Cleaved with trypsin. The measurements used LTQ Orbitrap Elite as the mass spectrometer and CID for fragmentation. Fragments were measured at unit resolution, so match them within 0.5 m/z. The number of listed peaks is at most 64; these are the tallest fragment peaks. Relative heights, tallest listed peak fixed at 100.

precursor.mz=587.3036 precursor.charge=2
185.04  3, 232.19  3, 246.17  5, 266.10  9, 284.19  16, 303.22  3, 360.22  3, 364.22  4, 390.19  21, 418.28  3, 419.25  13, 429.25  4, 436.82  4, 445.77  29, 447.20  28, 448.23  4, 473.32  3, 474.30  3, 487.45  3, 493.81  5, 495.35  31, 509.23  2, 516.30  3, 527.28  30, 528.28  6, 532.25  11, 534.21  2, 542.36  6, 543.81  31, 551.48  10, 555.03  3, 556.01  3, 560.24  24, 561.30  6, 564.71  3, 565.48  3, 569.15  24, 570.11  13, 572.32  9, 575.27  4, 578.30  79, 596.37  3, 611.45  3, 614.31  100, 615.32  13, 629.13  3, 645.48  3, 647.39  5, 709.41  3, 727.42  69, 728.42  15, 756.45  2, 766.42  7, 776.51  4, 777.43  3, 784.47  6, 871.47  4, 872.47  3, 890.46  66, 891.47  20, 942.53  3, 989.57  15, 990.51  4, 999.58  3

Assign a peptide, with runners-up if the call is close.
SPVYISHSAGR
Reliability: very high, 99%

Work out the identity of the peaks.
- y2, 232.19
- y3, 303.22
- y4, 390.19
- y5, 527.28
- y6, 614.31
- y7, 727.42
- y7 2+, 364.22
- y8, 890.46
- y8 2+, 445.77
- y9, 989.57
- y9 2+, 495.35
- y10 2+, 543.81
- b2, 185.04
- b3, 284.19
- b4, 447.20
- b5, 560.24
- b6, 647.39
- b7, 784.47
- b8, 871.47
- b9, 942.53
- b10, 999.58
- y5-H2O, 509.23
- y6-H2O, 596.37
- y7-H2O, 709.41
- b3-H2O, 266.10
- b4-H2O, 429.25
- b5-H2O, 542.36
- b7-H2O, 766.42
- a4, 419.25
- a7, 756.45
- prec-H2O 2+, 578.30
- b4 M+1, 448.23
- y5 M+1, 528.28
- b5 M+1, 561.30
- y6 M+1, 615.32
- y7 M+1, 728.42
- y8 M+1, 891.47
- y9 M+1, 990.51

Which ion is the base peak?
The ion y6 gives the peak at m/z 614.31; it corresponds to the last 6 residues (SHSAGR), charge 1+.

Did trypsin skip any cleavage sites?
No missed sites.

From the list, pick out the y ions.
y2, y3, y4, y5, y6, y7, y8, y9 and y10.